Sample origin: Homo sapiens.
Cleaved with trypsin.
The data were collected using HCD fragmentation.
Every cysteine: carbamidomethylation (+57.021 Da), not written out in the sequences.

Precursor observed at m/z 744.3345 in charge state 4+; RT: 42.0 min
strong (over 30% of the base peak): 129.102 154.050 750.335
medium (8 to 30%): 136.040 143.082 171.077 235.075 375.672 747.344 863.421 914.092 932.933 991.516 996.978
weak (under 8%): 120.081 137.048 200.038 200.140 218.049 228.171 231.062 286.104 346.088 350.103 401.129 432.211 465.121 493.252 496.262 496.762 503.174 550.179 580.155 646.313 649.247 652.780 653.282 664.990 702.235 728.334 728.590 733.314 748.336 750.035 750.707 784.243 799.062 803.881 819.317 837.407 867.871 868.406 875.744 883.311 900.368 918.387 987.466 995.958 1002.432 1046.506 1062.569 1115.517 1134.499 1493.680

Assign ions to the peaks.
y4+ at 493.252, y5+ at 653.282, y6+ at 750.335, y6++ at 375.672, y7+ at 863.421, y7++ at 432.211, y8+ at 991.516, y8++ at 496.262, y11++ at 646.313, y13+ at 1493.680, y13++ at 747.344, y14++ at 803.881, y15++ at 868.406, y16++ at 932.933, y17++ at 996.978, y17+++ at 664.990, y18++ at 1046.506, y20+++ at 750.035, y21+++ at 799.062, y22+++ at 837.407, y23+++ at 875.744, y24+++ at 914.092, b2+ at 235.075, b3+ at 350.103, b4+ at 465.121, b5+ at 580.155, b7+ at 784.243, b8+ at 883.311, y6-NH3+ at 733.314, b2-CH4SO+ at 171.077, b3-CH4SO+ at 286.104, b4-CH4SO+ at 401.129, b8-CH4SO+ at 819.317, b9-CH4SO+ at 918.387, parent-CH4SO++++ at 728.334, internal AK at 200.140, internal VK at 228.171, internal DD at 231.062, internal DDD at 346.088, immonium F at 120.081, y8++ isotope at 496.762, parent-CH4SO++++ isotope at 728.590

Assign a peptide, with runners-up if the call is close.
SM(ox)DDDFGVVKEEISDDNAKLPCFNGR
Certainty: confident, 99%

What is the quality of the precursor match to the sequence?
Calculated m/z 744.3353 implies an error of -1.1 ppm.

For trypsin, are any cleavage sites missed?
Yes; the enzyme missed 2, after K10 and K19.

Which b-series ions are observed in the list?
b2, b3, b4, b5, b7 and b8.

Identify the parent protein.
Segment polarity protein dishevelled homolog DVL-3 (DVL3, Q92997), residues 48 to 73.